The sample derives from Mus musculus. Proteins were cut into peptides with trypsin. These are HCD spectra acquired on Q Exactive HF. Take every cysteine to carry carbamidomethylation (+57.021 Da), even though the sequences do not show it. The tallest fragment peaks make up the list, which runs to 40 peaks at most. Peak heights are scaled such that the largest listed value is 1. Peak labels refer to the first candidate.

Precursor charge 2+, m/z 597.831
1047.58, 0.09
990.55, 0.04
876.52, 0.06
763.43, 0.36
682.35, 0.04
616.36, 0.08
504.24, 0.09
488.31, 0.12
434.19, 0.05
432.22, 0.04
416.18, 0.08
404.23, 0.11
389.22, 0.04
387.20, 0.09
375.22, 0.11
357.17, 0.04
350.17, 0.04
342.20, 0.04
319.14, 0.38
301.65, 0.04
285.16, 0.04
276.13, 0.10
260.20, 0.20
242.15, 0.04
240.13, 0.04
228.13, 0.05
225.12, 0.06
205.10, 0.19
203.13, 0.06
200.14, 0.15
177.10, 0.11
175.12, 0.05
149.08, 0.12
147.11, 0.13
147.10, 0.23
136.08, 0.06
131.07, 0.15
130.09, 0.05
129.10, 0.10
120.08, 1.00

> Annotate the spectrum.
y1+ +K	147.11
y2+ +L	260.20
y3+ +D	375.22
y4+ +L	488.31
y5+ +Q	616.36
y6+ +F	763.43
y7+ +I	876.52
y8+ +N	990.55
y9+ +G	1047.58
b2+ +FG	205.10
b3+ +N	319.14
b4+ +I	432.22
y1-H2O+	129.10
y1-NH3+	130.09
a2+	177.10
a4+	404.23
NI-CO internal	200.14
NI internal	228.13
QL internal	242.15
FQ internal	276.13
GNI internal	285.16
LDL internal	342.20
QLD internal	357.17
IFQ internal	389.22
FQLD internal	504.24
Imm-F	120.08

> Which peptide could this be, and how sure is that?
1. FGNIFQLDLK | almost certain, 99%

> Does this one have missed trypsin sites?
Count: 0.